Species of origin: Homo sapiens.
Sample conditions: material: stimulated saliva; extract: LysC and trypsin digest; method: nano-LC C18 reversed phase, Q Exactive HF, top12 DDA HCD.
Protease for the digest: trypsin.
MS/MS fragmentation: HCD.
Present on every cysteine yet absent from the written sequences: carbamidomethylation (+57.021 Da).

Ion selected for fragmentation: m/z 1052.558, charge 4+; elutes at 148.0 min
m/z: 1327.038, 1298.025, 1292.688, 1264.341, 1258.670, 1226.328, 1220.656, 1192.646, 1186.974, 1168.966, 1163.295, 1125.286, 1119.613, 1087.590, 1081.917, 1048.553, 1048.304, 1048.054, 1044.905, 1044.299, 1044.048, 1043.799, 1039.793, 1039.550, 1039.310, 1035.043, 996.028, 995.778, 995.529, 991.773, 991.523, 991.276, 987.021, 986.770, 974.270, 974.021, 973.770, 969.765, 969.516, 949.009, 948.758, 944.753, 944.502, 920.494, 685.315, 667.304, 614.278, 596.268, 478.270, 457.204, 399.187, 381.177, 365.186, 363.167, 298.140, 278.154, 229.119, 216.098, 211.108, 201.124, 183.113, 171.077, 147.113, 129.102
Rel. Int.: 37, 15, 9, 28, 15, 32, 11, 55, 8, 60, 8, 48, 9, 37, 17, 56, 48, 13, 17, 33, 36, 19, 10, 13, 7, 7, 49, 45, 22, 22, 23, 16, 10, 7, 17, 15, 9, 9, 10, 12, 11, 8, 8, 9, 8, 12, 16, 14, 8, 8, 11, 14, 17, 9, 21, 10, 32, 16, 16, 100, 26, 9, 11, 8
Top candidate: EVSTNTAMIQTSKTEITELRRTLQGLEIELQSQLSMK (0.90)
Explained intensity: 67%
Cleavages seen: 13 of 36
Protein match: Keratin, type I cytoskeletal 13 (KRT13, P13646)
Protein's organism: Homo sapiens
Measured neutral mass: 4206.203 Da
Identified fragments: 147.113 is y1; 278.154 is y2; 365.186 is y3; 478.270 is y4; 1044.905 is y27(3+); 1087.590 is y28(3+); 1125.286 is y29(3+); 1168.966 is y30(3+); 1192.646 is y31(3+); 1226.328 is y32(3+); 1264.341 is y33(3+); 1298.025 is y34(3+); 973.770 is y34(4+); 1327.038 is y35(3+); 995.529 is y35(4+); 229.119 is b2; 129.102 is y1-H2O; 211.108 is b2-H2O; 298.140 is b3-H2O; 399.187 is b4-H2O; 614.278 is b6-H2O; 685.315 is b7-H2O; 201.124 is a2; 1048.054 is precursor-H2O(4+); 1048.304 is precursor-NH3(4+); 216.098 is int TN; 974.021 is y34(4+) M+1; 974.270 is y34(4+) M+2; 995.778 is y35(4+) M+1; 996.028 is y35(4+) M+2; 1048.553 is precursor-NH3(4+) M+1